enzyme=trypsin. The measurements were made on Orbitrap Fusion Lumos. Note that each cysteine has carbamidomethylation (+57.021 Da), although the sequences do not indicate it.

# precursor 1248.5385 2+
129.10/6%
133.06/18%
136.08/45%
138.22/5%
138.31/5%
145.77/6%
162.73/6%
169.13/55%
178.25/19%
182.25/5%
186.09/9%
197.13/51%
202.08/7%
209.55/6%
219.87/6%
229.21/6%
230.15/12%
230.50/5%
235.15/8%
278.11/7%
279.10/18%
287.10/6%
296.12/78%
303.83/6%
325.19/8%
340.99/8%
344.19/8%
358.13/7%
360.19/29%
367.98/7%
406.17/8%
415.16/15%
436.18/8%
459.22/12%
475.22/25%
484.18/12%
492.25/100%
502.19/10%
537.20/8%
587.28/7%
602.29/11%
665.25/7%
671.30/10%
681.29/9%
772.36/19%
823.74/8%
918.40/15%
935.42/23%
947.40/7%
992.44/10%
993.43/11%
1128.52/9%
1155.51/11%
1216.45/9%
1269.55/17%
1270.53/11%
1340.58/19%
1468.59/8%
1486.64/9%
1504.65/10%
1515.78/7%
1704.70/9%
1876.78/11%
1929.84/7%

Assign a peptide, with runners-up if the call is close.
TKNDGAGQYGYNAYSNGDQPVYN (secure)

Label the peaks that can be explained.
ion	m/z
y1	133.06
immonium Y	136.08
internal PV-CO	169.13
internal GQ	186.09
internal PV	197.13
internal SN	202.08
b2	230.15
y2-H2O	278.11
y2-NH3	279.10
internal NDG	287.10
y2	296.12
internal QPV	325.19
b3	344.19
internal NDGA	358.13
internal PVY	360.19
internal GQYG	406.17
internal NGDQ	415.16
internal NAYS	436.18
b4	459.22
y4-NH3	475.22
y4	492.25
b6	587.28
b8	772.36
b9-NH3	918.40
b9	935.42
b10	992.44
y9	993.43
b11	1155.51
b12	1269.55
b13	1340.58
b14-NH3	1486.64
y13	1504.65
b18	1876.78

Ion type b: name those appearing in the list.
b2, b3, b4, b6, b8, b9, b10, b11, b12, b13 and b18.

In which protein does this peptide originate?
Major outer membrane protein OmpA (PI172_1321, A0AAD1F7C5), residues 205 to 227 (shared; other genes: 11).